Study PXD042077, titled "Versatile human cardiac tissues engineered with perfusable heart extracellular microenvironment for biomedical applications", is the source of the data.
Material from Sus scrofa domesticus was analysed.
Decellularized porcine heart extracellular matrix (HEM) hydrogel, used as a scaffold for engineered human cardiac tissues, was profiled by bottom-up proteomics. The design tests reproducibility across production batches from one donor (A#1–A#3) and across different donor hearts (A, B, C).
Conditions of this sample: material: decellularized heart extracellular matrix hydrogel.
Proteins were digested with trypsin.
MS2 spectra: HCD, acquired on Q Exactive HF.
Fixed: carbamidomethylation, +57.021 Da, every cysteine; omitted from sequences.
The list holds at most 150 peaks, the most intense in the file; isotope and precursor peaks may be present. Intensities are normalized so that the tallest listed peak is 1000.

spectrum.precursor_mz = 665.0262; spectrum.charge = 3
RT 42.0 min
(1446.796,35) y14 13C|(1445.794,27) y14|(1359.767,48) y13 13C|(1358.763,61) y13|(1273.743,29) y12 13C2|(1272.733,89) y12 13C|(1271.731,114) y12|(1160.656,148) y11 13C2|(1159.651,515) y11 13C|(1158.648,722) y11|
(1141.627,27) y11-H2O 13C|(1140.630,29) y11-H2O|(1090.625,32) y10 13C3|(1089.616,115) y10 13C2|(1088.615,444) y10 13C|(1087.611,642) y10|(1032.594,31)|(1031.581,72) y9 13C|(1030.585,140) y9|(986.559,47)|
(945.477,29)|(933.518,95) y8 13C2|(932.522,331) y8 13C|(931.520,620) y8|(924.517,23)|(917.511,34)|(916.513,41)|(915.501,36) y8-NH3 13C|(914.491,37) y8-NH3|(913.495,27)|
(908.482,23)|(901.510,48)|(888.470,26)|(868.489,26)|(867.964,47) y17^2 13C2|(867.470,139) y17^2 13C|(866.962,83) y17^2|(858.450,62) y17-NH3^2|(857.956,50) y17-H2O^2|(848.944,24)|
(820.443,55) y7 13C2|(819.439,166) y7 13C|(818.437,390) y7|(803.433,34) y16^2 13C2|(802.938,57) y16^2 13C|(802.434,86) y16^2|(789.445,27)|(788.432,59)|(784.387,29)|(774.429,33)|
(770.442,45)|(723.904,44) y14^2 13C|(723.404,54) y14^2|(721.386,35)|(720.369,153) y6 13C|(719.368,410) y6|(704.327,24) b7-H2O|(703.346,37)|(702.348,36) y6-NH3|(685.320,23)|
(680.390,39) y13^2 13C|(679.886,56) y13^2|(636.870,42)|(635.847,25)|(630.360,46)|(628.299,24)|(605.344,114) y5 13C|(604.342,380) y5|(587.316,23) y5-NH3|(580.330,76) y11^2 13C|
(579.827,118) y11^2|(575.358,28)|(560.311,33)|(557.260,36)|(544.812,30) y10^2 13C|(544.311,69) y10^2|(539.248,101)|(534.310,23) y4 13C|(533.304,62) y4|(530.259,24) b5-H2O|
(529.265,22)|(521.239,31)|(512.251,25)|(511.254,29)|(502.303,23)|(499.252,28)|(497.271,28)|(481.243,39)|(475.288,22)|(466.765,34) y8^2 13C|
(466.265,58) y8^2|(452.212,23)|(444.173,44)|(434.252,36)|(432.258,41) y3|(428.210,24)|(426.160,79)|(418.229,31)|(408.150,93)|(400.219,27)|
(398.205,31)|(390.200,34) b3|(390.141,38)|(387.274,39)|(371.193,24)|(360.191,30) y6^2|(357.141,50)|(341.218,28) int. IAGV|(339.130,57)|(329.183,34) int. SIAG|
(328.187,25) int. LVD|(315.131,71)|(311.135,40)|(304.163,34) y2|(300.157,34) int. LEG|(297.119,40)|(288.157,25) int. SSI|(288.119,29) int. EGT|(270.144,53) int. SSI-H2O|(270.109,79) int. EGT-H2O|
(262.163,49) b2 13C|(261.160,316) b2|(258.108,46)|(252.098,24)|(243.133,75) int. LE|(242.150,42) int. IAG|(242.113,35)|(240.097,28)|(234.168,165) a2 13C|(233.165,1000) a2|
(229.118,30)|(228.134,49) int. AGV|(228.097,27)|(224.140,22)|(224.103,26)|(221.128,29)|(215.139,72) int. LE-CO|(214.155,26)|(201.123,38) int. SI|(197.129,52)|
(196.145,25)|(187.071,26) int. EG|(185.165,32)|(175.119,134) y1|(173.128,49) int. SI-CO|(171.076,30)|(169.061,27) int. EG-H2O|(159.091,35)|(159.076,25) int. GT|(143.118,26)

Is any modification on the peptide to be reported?
No, none to report.

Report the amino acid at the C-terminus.
Arginine, R.

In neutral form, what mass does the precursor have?
It comes to 1992.057 Da, via (m/z − 1.00728) × 3.

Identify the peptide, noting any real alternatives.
{"FLEGTSSIAGVLVDATKER": "99%"}

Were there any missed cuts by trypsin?
Yes: after K17 (1 in all).

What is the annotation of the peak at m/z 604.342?
Assignment for m/z 604.342: y5, i.e. the last 5 residues (ATKER), charge 1+.

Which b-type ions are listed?
b2 and b3.